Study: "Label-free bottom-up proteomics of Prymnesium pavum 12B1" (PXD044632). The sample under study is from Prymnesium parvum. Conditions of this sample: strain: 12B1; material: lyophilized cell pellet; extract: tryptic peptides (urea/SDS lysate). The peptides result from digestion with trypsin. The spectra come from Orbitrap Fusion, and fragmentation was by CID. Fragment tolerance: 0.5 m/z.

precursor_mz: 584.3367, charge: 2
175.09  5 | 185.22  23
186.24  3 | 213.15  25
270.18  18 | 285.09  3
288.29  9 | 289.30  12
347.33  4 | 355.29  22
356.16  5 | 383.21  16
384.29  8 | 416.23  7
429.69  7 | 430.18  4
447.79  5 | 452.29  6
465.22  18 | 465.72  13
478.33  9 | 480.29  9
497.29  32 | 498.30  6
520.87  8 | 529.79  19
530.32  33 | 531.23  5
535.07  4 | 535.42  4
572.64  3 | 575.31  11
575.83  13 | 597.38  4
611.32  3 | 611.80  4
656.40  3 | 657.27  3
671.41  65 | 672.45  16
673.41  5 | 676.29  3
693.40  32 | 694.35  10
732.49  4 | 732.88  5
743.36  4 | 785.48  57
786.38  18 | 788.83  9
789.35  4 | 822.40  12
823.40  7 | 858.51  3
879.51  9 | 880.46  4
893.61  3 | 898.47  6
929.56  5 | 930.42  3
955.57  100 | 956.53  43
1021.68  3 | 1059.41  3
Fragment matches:
289.30 → y3 +AAK
671.41 → y7
785.48 → y8 +N
898.47 → y9 +L
955.57 → y10 +G
478.33 → y10(2+)
213.15 → b2 +VI
270.18 → b3 +G
383.21 → b4 +L
497.29 → b5 +N
879.51 → b9
1021.68 → b11 +AA
480.29 → b5-NH3
185.22 → a2
355.29 → a4
575.31 → prec-H2O(2+)
498.30 → b5 M+1
672.45 → y7 M+1
786.38 → y8 M+1
956.53 → y10 M+1
Likeliest peptide: VIGLNPEGVAAK (0.99)
Theoretical neutral mass: 1166.6659 Da | Precursor error: -6.1 ppm | Explained intensity: 61% | Cleavages seen: 6 of 11 | Protein match: PDZ domain-containing protein (AB1Y20_008294, A0AB34ITX8) | Protein's organism: Prymnesium parvum | Residues whose order the peaks leave open: V1-I2, P6-V9